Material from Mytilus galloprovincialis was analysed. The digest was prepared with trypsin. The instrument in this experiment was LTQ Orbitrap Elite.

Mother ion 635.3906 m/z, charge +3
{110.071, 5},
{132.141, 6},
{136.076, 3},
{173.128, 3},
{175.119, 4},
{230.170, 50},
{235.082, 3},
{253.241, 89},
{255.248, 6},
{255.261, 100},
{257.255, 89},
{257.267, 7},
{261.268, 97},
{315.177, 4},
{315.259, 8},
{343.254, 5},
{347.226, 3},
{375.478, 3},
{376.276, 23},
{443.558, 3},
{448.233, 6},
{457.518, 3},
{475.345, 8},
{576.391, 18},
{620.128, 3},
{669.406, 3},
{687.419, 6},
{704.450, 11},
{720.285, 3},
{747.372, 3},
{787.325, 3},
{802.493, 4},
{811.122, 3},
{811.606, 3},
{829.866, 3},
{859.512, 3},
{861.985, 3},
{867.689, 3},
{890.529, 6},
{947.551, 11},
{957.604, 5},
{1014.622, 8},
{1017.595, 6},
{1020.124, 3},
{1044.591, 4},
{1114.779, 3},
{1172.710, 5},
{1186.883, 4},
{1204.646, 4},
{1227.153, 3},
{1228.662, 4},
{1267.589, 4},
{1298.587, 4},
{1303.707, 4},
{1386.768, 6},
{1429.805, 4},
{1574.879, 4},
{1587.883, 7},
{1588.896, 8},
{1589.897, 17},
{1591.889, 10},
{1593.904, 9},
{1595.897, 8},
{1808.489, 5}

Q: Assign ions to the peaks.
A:
376.276,y_1
475.345,y_2
576.391,y_3
704.450,y_4
890.529,y_5
947.551,y_6
1204.646,y_8
343.254,b_1
957.604,b_4
1014.622,b_5
1429.805,b_8
687.419,y_4-NH3
315.259,a_1
230.170,tag ion

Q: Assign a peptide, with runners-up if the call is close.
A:
#1 (+229.16)-IK(+229.16)QEGWQTVK(+229.16), probability 99%

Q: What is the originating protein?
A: Vitellogenin domain-containing protein (MGAL_10B068583, A0A8B6DJL7), residues 56 to 65.

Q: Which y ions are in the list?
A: y1, y2, y3, y4, y5, y6 and y8.

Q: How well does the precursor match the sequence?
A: By calculation the m/z is 635.3906, which means an error of 0.0 ppm.